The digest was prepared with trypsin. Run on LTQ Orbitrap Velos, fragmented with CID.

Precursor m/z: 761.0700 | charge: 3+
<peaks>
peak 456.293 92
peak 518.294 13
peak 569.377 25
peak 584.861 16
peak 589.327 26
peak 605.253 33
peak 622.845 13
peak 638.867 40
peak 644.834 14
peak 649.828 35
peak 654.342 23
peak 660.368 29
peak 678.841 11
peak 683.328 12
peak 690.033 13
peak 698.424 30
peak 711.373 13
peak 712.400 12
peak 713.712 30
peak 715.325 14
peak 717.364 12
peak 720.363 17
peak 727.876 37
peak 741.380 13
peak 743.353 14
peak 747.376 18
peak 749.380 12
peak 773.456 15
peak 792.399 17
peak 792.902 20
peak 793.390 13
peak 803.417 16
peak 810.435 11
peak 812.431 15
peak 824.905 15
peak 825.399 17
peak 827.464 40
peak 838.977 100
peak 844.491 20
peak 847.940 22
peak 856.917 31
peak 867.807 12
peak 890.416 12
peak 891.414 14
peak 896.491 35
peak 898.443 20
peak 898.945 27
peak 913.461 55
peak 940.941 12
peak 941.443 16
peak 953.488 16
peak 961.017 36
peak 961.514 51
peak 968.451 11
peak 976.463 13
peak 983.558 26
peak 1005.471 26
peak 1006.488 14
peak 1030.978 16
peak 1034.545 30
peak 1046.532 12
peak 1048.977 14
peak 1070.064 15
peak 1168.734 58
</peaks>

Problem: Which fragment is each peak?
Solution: {"y15^2": 838.98, "y4": 456.29, "b17^2": 913.46, "y17^2 13C": 961.51, "y7": 827.46, "y12^2": 638.87, "b14^2": 727.88, "y17^2": 961.02, "b12^2": 649.83, "y16^2": 896.49, "b6": 605.25, "b16^2": 856.92, "y6": 698.42, "y19^3": 713.71, "y18^2": 1034.55, "y9": 983.56, "b9": 1005.47, "y5": 569.38, "b15^2 13C": 792.90, "b15^2": 792.40, "y19^2": 1070.06, "y18^3": 690.03, "y13^2": 712.40, "y7-NH3": 810.44}

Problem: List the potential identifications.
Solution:
1. AAAFEDPRFPPVGVEELPALR (prob. 0.99)